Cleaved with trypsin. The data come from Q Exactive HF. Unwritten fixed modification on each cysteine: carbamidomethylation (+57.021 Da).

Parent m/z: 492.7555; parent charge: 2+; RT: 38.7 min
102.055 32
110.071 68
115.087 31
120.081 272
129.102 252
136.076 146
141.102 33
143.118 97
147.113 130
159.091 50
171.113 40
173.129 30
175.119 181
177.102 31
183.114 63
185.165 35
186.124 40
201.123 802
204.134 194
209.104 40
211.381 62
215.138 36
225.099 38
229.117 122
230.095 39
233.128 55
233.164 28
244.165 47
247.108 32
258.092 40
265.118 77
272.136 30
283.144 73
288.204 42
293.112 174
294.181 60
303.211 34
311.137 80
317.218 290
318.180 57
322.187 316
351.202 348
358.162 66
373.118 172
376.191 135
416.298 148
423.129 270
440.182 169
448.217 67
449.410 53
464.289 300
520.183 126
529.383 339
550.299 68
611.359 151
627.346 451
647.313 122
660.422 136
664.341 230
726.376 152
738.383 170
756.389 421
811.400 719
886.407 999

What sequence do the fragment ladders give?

The precursor's neutral mass is 983.496 Da, given m/z 492.7555 and charge 2+.

y ladder (C-terminus first), start = water + proton (19.018):
y1 147.113: +128.095 = K
y2 204.134: +57.021 = G
y3 317.218: +113.084 = L/I
y4 464.289: +147.071 = F
y5 627.346: +163.057 = Y
y6 756.389: +129.043 = E
Delta (MH+ - last y): 228.11 = a gap consistent with D + L/I, or E + V

b-ion series, N-terminus onward, starting at 1.007 (a proton):
b2 229.117: +228.110 = a gap consistent with D + L/I, or E + V, or M + P
b3 358.162: +129.045 = E

Result: [228.110]EYFLGK, incomplete where a mass is shown. L is written for L/I.

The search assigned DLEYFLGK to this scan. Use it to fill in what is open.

228.110: DL, 228.111 by calculation
The peptide's calculated mass is 983.496 Da.

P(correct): 99%
What each peak is: 102.055 -> immonium E, 120.081 -> immonium F, 129.102 -> y1-H2O, 136.076 -> immonium Y, 147.113 -> y1, 186.124 -> y2-H2O, 201.123 -> a2, 204.134 -> y2, 229.117 -> b2, 317.218 -> y3, 318.180 -> internal-FLG, 358.162 -> b3, 440.182 -> internal-EYF, 464.289 -> y4, 627.346 -> y5, 738.383 -> y6-H2O, 756.389 -> y6